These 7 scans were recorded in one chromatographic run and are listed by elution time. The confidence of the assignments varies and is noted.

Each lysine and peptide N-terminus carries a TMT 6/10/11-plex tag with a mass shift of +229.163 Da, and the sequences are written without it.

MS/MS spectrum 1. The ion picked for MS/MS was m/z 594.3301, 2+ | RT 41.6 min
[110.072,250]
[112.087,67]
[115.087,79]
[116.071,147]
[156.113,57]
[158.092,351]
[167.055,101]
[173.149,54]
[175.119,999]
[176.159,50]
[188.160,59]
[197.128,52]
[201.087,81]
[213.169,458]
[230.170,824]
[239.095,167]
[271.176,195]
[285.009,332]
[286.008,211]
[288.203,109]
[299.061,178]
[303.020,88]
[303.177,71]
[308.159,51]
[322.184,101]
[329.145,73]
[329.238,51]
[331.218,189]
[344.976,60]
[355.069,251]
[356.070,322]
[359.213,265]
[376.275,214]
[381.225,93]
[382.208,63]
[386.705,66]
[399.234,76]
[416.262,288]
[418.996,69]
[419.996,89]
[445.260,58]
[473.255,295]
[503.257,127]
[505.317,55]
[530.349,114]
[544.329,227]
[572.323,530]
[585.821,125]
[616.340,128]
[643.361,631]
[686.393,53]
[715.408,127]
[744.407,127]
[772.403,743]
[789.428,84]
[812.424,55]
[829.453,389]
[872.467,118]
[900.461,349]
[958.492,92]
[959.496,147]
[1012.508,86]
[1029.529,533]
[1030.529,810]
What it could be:
  ENVAEQLR 99%
Backbone bonds with an ion: 7 of 7
Measured neutral mass: 1186.646 Da
Labelled peaks:
[110.072,250] [none]
[112.087,67] [imm R-NH3]
[115.087,79] [none]
[116.071,147] [none]
[156.113,57] [none]
[158.092,351] [y1-NH3]
[167.055,101] [none]
[173.149,54] [none]
[175.119,999] [y1]
[176.159,50] [none]
[188.160,59] [none]
[197.128,52] [none]
[201.087,81] [int AE]
[213.169,458] [none]
[230.170,824] [cleaved tag]
[239.095,167] [none]
[271.176,195] [y2-NH3]
[285.009,332] [none]
[286.008,211] [none]
[288.203,109] [y2]
[299.061,178] [none]
[303.020,88] [none]
[303.177,71] [none]
[308.159,51] [none]
[322.184,101] [none]
[329.145,73] [int AEQ]
[329.238,51] [none]
[331.218,189] [a1]
[344.976,60] [none]
[355.069,251] [none]
[356.070,322] [none]
[359.213,265] [b1]
[376.275,214] [none]
[381.225,93] [none]
[382.208,63] [none]
[386.705,66] [none]
[399.234,76] [y3-NH3]
[416.262,288] [y3]
[418.996,69] [none]
[419.996,89] [none]
[445.260,58] [a2]
[473.255,295] [b2]
[503.257,127] [none]
[505.317,55] [none]
[530.349,114] [none]
[544.329,227] [a3]
[572.323,530] [b3]
[585.821,125] [precursor-NH3++]
[616.340,128] [y5]
[643.361,631] [b4]
[686.393,53] [none]
[715.408,127] [y6]
[744.407,127] [a5]
[772.403,743] [b5]
[789.428,84] [none]
[812.424,55] [y7-NH3]
[829.453,389] [y7]
[872.467,118] [a6]
[900.461,349] [b6]
[958.492,92] [none]
[959.496,147] [none]
[1012.508,86] [none]
[1029.529,533] [none]
[1030.529,810] [none]

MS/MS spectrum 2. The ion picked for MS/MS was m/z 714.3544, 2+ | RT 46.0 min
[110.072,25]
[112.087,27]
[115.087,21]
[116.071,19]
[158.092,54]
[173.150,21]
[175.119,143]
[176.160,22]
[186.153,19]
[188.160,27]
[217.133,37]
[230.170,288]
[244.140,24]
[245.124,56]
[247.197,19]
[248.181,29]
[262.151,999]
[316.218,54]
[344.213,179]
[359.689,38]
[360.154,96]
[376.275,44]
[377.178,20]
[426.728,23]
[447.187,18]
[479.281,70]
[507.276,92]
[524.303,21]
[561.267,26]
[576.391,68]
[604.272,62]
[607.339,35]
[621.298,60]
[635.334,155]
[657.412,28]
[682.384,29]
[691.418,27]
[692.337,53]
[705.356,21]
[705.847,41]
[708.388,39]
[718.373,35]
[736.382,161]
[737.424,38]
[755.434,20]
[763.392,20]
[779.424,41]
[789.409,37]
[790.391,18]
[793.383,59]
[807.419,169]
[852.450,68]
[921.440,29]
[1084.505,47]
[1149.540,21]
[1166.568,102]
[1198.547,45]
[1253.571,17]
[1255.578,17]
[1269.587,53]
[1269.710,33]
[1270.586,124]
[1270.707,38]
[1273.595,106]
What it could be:
  M(+15.99)EDSDSAAK 65%
  QRGHEAEESR 10%
Another sequence also explains some of the peaks.
Measured neutral mass: 1426.694 Da
Labelled peaks (best match):
[110.072,25] [none]
[112.087,27] [none]
[115.087,21] [none]
[116.071,19] [none]
[158.092,54] [none]
[173.150,21] [none]
[175.119,143] [none]
[176.160,22] [none]
[186.153,19] [none]
[188.160,27] [none]
[217.133,37] [none]
[230.170,288] [cleaved tag]
[244.140,24] [none]
[245.124,56] [none]
[247.197,19] [none]
[248.181,29] [none]
[262.151,999] [none]
[316.218,54] [none]
[344.213,179] [none]
[359.689,38] [none]
[360.154,96] [none]
[376.275,44] [y1]
[377.178,20] [none]
[426.728,23] [none]
[447.187,18] [none]
[479.281,70] [none]
[507.276,92] [none]
[524.303,21] [none]
[561.267,26] [none]
[576.391,68] [none]
[604.272,62] [none]
[607.339,35] [none]
[621.298,60] [b3]
[635.334,155] [none]
[657.412,28] [none]
[682.384,29] [none]
[691.418,27] [none]
[692.337,53] [none]
[705.356,21] [precursor-H2O++]
[705.847,41] [precursor-NH3++]
[708.388,39] [none]
[718.373,35] [none]
[736.382,161] [none]
[737.424,38] [none]
[755.434,20] [none]
[763.392,20] [none]
[779.424,41] [none]
[789.409,37] [y6-H2O]
[790.391,18] [y6-NH3]
[793.383,59] [none]
[807.419,169] [y6]
[852.450,68] [none]
[921.440,29] [none]
[1084.505,47] [none]
[1149.540,21] [none]
[1166.568,102] [none]
[1198.547,45] [none]
[1253.571,17] [none]
[1255.578,17] [none]
[1269.587,53] [none]
[1269.710,33] [none]
[1270.586,124] [none]
[1270.707,38] [none]
[1273.595,106] [none]

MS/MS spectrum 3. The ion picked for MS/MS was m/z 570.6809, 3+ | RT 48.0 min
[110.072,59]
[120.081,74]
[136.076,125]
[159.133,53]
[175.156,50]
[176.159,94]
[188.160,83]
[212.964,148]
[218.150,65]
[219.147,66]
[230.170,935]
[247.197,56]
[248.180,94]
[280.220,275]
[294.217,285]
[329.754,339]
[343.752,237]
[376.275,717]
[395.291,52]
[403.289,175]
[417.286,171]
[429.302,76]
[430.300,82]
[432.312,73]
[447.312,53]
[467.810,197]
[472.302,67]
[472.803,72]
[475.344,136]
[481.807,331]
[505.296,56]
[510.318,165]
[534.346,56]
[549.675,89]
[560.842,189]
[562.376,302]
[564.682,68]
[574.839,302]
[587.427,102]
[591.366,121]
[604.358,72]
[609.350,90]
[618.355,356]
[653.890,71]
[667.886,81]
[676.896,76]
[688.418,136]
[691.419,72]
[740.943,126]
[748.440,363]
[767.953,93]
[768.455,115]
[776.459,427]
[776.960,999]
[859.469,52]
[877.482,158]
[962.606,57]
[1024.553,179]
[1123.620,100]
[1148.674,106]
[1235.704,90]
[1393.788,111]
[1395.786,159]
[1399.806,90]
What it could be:
  KVFEGESVK 99%
Backbone bonds with an ion: 8 of 8
Measured neutral mass: 1709.021 Da
Labelled peaks:
[110.072,59] [none]
[120.081,74] [imm F]
[136.076,125] [none]
[159.133,53] [none]
[175.156,50] [none]
[176.159,94] [none]
[188.160,83] [none]
[212.964,148] [none]
[218.150,65] [none]
[219.147,66] [none]
[230.170,935] [cleaved tag]
[247.197,56] [none]
[248.180,94] [none]
[280.220,275] [none]
[294.217,285] [b1++]
[329.754,339] [none]
[343.752,237] [b2++]
[376.275,717] [y1]
[395.291,52] [none]
[403.289,175] [none]
[417.286,171] [b3++]
[429.302,76] [none]
[430.300,82] [none]
[432.312,73] [none]
[447.312,53] [none]
[467.810,197] [none]
[472.302,67] [none]
[472.803,72] [b4-H2O++]
[475.344,136] [y2]
[481.807,331] [b4++]
[505.296,56] [none]
[510.318,165] [b5++]
[534.346,56] [none]
[549.675,89] [none]
[560.842,189] [none]
[562.376,302] [y3]
[564.682,68] [precursor-H2O+++]
[574.839,302] [b6++]
[587.427,102] [b1]
[591.366,121] [none]
[604.358,72] [none]
[609.350,90] [b7-H2O++]
[618.355,356] [b7++]
[653.890,71] [none]
[667.886,81] [b8++]
[676.896,76] [none]
[688.418,136] [none]
[691.419,72] [y4]
[740.943,126] [none]
[748.440,363] [y5]
[767.953,93] [none]
[768.455,115] [none]
[776.459,427] [none]
[776.960,999] [none]
[859.469,52] [y6-H2O]
[877.482,158] [y6]
[962.606,57] [b4]
[1024.553,179] [y7]
[1123.620,100] [y8]
[1148.674,106] [b6]
[1235.704,90] [b7]
[1393.788,111] [none]
[1395.786,159] [none]
[1399.806,90] [none]

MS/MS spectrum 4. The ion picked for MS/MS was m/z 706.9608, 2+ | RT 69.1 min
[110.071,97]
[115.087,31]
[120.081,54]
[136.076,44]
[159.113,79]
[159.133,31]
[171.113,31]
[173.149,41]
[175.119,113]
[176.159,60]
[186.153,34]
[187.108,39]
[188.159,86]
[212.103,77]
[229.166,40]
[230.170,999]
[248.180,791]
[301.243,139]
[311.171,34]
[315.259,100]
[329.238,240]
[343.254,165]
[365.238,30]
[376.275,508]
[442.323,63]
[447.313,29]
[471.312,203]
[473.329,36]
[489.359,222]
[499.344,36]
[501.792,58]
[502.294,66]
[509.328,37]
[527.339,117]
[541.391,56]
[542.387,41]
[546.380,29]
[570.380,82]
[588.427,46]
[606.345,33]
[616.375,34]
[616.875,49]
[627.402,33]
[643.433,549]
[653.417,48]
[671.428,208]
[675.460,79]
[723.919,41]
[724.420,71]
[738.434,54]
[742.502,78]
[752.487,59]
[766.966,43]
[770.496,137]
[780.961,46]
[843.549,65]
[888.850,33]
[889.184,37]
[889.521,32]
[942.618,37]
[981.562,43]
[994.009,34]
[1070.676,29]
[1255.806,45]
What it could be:
  LQVTVPGIK 99%
Backbone bonds with an ion: 8 of 8
Measured neutral mass: 1411.907 Da
Labelled peaks:
[110.071,97] [none]
[115.087,31] [none]
[120.081,54] [none]
[136.076,44] [none]
[159.113,79] [none]
[159.133,31] [none]
[171.113,31] [none]
[173.149,41] [none]
[175.119,113] [none]
[176.159,60] [none]
[186.153,34] [none]
[187.108,39] [none]
[188.159,86] [none]
[212.103,77] [none]
[229.166,40] [none]
[230.170,999] [cleaved tag]
[248.180,791] [none]
[301.243,139] [none]
[311.171,34] [none]
[315.259,100] [a1]
[329.238,240] [none]
[343.254,165] [b1]
[365.238,30] [none]
[376.275,508] [y1]
[442.323,63] [none]
[447.313,29] [none]
[471.312,203] [b2]
[473.329,36] [none]
[489.359,222] [y2]
[499.344,36] [none]
[501.792,58] [none]
[502.294,66] [none]
[509.328,37] [none]
[527.339,117] [none]
[541.391,56] [none]
[542.387,41] [a3]
[546.380,29] [y3]
[570.380,82] [b3]
[588.427,46] [none]
[606.345,33] [none]
[616.375,34] [none]
[616.875,49] [none]
[627.402,33] [none]
[643.433,549] [y4]
[653.417,48] [b4-H2O]
[671.428,208] [b4]
[675.460,79] [none]
[723.919,41] [none]
[724.420,71] [none]
[738.434,54] [none]
[742.502,78] [y5]
[752.487,59] [b5-H2O]
[766.966,43] [none]
[770.496,137] [b5]
[780.961,46] [none]
[843.549,65] [y6]
[888.850,33] [none]
[889.184,37] [none]
[889.521,32] [none]
[942.618,37] [y7]
[981.562,43] [none]
[994.009,34] [none]
[1070.676,29] [y8]
[1255.806,45] [none]

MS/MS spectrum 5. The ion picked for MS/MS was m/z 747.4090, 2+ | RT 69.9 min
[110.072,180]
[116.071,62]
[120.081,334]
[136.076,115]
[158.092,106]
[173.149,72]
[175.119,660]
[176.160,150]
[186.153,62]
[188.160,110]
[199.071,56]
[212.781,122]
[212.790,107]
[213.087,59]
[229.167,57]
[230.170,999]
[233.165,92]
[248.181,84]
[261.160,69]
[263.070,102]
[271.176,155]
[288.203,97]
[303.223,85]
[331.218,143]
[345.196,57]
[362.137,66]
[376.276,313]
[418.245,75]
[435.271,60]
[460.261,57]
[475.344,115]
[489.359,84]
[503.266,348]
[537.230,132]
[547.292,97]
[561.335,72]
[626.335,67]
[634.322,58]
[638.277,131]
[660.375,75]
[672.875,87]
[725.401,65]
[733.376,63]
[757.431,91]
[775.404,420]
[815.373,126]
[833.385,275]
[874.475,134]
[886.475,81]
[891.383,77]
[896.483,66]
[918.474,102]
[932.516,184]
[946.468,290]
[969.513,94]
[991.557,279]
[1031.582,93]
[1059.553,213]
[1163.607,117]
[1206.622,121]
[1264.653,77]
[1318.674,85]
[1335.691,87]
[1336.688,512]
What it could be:
  TGDQDSILFIR 99%
Backbone bonds with an ion: 7 of 10
Measured neutral mass: 1492.803 Da
Labelled peaks:
[110.072,180] [none]
[116.071,62] [none]
[120.081,334] [imm F]
[136.076,115] [none]
[158.092,106] [y1-NH3]
[173.149,72] [none]
[175.119,660] [y1]
[176.160,150] [none]
[186.153,62] [none]
[188.160,110] [none]
[199.071,56] [none]
[212.781,122] [none]
[212.790,107] [none]
[213.087,59] [none]
[229.167,57] [none]
[230.170,999] [cleaved tag]
[233.165,92] [none]
[248.181,84] [none]
[261.160,69] [none]
[263.070,102] [none]
[271.176,155] [y2-NH3]
[288.203,97] [y2]
[303.223,85] [a1]
[331.218,143] [b1]
[345.196,57] [none]
[362.137,66] [none]
[376.276,313] [none]
[418.245,75] [y3-NH3]
[435.271,60] [y3]
[460.261,57] [none]
[475.344,115] [none]
[489.359,84] [none]
[503.266,348] [b3]
[537.230,132] [none]
[547.292,97] [none]
[561.335,72] [none]
[626.335,67] [none]
[634.322,58] [none]
[638.277,131] [none]
[660.375,75] [none]
[672.875,87] [none]
[725.401,65] [none]
[733.376,63] [none]
[757.431,91] [none]
[775.404,420] [none]
[815.373,126] [b6-H2O]
[833.385,275] [b6]
[874.475,134] [none]
[886.475,81] [none]
[891.383,77] [none]
[896.483,66] [none]
[918.474,102] [a7]
[932.516,184] [none]
[946.468,290] [b7]
[969.513,94] [none]
[991.557,279] [y8]
[1031.582,93] [none]
[1059.553,213] [b8]
[1163.607,117] [y10]
[1206.622,121] [b9]
[1264.653,77] [none]
[1318.674,85] [none]
[1335.691,87] [none]
[1336.688,512] [none]

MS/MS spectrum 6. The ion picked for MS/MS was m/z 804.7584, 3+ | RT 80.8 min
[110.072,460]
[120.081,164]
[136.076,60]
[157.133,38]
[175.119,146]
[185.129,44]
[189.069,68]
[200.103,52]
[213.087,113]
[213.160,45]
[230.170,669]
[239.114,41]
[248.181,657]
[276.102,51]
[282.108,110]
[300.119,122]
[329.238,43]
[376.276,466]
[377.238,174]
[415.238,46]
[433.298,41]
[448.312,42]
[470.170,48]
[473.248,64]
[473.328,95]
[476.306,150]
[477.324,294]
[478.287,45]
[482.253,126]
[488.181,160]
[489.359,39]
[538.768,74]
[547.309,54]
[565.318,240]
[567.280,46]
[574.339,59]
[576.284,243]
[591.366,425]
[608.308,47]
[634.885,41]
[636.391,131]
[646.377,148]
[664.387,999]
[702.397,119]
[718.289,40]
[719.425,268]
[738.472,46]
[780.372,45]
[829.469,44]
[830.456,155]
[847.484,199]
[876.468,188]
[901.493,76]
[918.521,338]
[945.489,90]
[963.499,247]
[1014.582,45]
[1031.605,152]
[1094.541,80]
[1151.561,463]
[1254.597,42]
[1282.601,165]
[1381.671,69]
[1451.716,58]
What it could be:
  FTSVPDSMGMVLAQQNTK 99%
Backbone bonds with an ion: 16 of 17
Measured neutral mass: 2411.253 Da
Labelled peaks:
[110.072,460] [none]
[120.081,164] [imm F]
[136.076,60] [none]
[157.133,38] [int LA-CO]
[175.119,146] [none]
[185.129,44] [int LA]
[189.069,68] [int MG]
[200.103,52] [int AQ]
[213.087,113] [int PD]
[213.160,45] [int VL]
[230.170,669] [cleaved tag]
[239.114,41] [none]
[248.181,657] [none]
[276.102,51] [int SMG]
[282.108,110] [int PDS-H2O]
[300.119,122] [int PDS]
[329.238,43] [none]
[376.276,466] [y1]
[377.238,174] [b1]
[415.238,46] [y5-H2O++]
[433.298,41] [none]
[448.312,42] [none]
[470.170,48] [none]
[473.248,64] [none]
[473.328,95] [none]
[476.306,150] [none]
[477.324,294] [y2]
[478.287,45] [b2]
[482.253,126] [none]
[488.181,160] [int PDSMG]
[489.359,39] [none]
[538.768,74] [none]
[547.309,54] [b3-H2O]
[565.318,240] [b3]
[567.280,46] [none]
[574.339,59] [y3-NH3]
[576.284,243] [none]
[591.366,425] [y3]
[608.308,47] [none]
[634.885,41] [none]
[636.391,131] [a4]
[646.377,148] [b4-H2O]
[664.387,999] [b4]
[702.397,119] [y4-NH3]
[718.289,40] [none]
[719.425,268] [y4]
[738.472,46] [none]
[780.372,45] [none]
[829.469,44] [y5-H2O]
[830.456,155] [y5-NH3]
[847.484,199] [y5]
[876.468,188] [b6]
[901.493,76] [y6-NH3]
[918.521,338] [y6]
[945.489,90] [b7-H2O]
[963.499,247] [b7]
[1014.582,45] [y7-NH3]
[1031.605,152] [y7]
[1094.541,80] [b8]
[1151.561,463] [b9]
[1254.597,42] [a10]
[1282.601,165] [b10]
[1381.671,69] [b11]
[1451.716,58] [none]

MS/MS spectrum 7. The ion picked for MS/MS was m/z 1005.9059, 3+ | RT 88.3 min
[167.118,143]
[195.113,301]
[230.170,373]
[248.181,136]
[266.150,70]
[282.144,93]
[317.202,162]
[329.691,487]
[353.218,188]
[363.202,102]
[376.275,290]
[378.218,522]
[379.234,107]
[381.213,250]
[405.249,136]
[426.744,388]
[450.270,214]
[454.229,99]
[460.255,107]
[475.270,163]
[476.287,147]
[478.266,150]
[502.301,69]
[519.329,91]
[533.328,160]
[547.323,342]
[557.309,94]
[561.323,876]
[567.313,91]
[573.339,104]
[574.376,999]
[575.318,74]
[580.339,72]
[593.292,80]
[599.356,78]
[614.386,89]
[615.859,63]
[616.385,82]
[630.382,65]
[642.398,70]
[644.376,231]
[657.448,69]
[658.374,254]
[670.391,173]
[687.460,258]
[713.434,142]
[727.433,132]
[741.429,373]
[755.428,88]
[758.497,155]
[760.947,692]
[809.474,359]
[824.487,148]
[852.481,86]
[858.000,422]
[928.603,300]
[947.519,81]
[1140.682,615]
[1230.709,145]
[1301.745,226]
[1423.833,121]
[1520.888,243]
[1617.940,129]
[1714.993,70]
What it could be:
  SPFPPPPPLAAPPPPSVPDGLALPTK 99%
Backbone bonds with an ion: 16 of 25
Measured neutral mass: 3014.696 Da
Labelled peaks:
[167.118,143] [int PP-CO]
[195.113,301] [int PP]
[230.170,373] [cleaved tag]
[248.181,136] [none]
[266.150,70] [int APP]
[282.144,93] [int PPS]
[317.202,162] [b1]
[329.691,487] [none]
[353.218,188] [int PLAA]
[363.202,102] [int APPP]
[376.275,290] [y1]
[378.218,522] [none]
[379.234,107] [int PPLA]
[381.213,250] [int PPSV]
[405.249,136] [int PPPL]
[426.744,388] [none]
[450.270,214] [int PPLAA]
[454.229,99] [int PDGLA]
[460.255,107] [none]
[475.270,163] [none]
[476.287,147] [int PPPLA]
[478.266,150] [int PPPSV]
[502.301,69] [int PPPPL]
[519.329,91] [none]
[533.328,160] [a3]
[547.323,342] [int PPPLAA]
[557.309,94] [none]
[561.323,876] [b3]
[567.313,91] [int PDGLAL]
[573.339,104] [int PPPPLA]
[574.376,999] [y3]
[575.318,74] [int PPPPSV]
[580.339,72] [none]
[593.292,80] [int PPSVPD]
[599.356,78] [int PPPPPL]
[614.386,89] [none]
[615.859,63] [none]
[616.385,82] [none]
[630.382,65] [a4]
[642.398,70] [none]
[644.376,231] [none]
[657.448,69] [none]
[658.374,254] [b4]
[670.391,173] [none]
[687.460,258] [y4]
[713.434,142] [none]
[727.433,132] [a5]
[741.429,373] [none]
[755.428,88] [b5]
[758.497,155] [y5]
[760.947,692] [y13++]
[809.474,359] [y14++]
[824.487,148] [a6]
[852.481,86] [b6]
[858.000,422] [y15++]
[928.603,300] [y7]
[947.519,81] [none]
[1140.682,615] [y9]
[1230.709,145] [b10]
[1301.745,226] [b11]
[1423.833,121] [y12]
[1520.888,243] [y13]
[1617.940,129] [y14]
[1714.993,70] [y15]

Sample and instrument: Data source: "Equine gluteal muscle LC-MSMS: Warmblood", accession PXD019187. The material is from Equus caballus. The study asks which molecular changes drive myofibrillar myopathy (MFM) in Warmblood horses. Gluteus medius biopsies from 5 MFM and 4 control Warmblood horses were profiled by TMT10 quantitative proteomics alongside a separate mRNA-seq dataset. Sample details: strain: Warmblood; material: gluteus medius muscle; mixed groups: myofibrillar myopathy and control horses in one TMT10 set; extract: RIPA buffer protein extract, tryptic peptides. Peptides were produced with trypsin as the protease. Acquisition was done on Q Exactive HF.